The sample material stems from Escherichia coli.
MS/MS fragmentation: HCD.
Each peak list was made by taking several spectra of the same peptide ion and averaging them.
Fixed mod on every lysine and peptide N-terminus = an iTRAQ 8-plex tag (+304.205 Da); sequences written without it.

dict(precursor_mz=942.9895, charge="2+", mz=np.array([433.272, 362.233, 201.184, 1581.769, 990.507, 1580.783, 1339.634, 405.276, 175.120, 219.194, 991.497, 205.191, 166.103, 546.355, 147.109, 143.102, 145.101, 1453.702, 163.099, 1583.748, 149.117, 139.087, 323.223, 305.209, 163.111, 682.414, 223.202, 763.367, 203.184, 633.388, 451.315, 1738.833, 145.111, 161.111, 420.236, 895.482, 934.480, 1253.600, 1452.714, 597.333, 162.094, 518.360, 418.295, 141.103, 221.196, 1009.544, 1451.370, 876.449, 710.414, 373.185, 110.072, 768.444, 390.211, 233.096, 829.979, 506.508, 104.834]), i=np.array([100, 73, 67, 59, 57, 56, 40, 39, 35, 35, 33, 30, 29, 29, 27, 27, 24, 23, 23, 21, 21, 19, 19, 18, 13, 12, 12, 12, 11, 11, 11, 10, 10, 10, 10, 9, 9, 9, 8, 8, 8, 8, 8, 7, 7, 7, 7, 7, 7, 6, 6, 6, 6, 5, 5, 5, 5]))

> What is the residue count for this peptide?
16 residues long.

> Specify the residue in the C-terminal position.
Arginine, i.e. R.

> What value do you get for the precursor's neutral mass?
1883.964 Da, obtained as 2 × (m/z − 1.00728).

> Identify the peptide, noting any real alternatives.
GAISFDNLSGASASQR
Chance of being right: 99%

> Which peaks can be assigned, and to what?
433.272 is b2 | 362.233 is b1 | 990.507 is y10 | 1339.634 is y13 | 405.276 is a2 | 175.120 is y1 | 991.497 is y10 iso1 | 546.355 is b3 | 305.209 is whole tag | 763.367 is y8 | 633.388 is b4 | 895.482 is b6 | 934.480 is precursor-NH3^2+ | 1452.714 is y14 | 518.360 is a3 | 1009.544 is b7 | 876.449 is y9 | 373.185 is y3-NH3 | 390.211 is y3

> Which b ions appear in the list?
b1, b2, b3, b4, b6 and b7.

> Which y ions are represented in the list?
y1, y3, y8, y9, y10, y13 and y14.